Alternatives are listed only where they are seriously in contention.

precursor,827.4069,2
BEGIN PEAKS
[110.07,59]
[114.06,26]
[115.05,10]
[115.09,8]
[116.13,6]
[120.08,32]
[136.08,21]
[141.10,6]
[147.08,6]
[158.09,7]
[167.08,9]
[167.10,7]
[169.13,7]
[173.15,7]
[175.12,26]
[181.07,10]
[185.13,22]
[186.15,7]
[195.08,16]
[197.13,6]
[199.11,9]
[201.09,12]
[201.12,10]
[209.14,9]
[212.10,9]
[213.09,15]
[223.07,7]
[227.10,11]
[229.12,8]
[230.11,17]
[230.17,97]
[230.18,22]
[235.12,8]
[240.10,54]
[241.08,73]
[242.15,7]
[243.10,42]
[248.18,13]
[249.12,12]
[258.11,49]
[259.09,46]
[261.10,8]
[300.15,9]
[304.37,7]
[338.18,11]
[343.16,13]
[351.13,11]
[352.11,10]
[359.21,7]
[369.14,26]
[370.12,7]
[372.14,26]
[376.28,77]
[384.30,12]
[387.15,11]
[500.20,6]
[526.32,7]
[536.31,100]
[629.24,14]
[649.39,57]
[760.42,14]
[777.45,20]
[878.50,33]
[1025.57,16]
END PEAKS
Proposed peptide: [+42.0106]-AEEQEFTQLC[+57.0215]K[+229.1629]
Certainty: 99%
Modifications: acetylation on the N-terminus, carbamidomethylation on C10 and a TMT 6/10/11-plex tag on K11
Chemical formula: C68[13C]4H113N16[15N]O25S
Error: +4.5 ppm
Share of listed intensity explained: 45%
Bonds covered: 10 of 10
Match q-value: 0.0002
Protein: Kelch-like protein 22 (KLHL22, Q53GT1)
Protein positions: 2-12
Protein's organism: Homo sapiens
Peak annotations:
b1+ 114.06
immonium F 120.08
whole tag 230.17
b2+ 243.10
int. EEQ-H2O 369.14
b3+ 372.14
y1+ 376.28
int. EEQ 387.15
b4+ 500.20
y2+ 536.31
b5+ 629.24
y3+ 649.39
y4-NH3+ 760.42
y4+ 777.45
y5+ 878.50
y6+ 1025.57

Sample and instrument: Organism(s): Homo sapiens. Sample conditions: run type: fraction series; material: cells; fraction: 1. Peptides were produced with trypsin as the protease. Instrument: Q Exactive HF, HCD.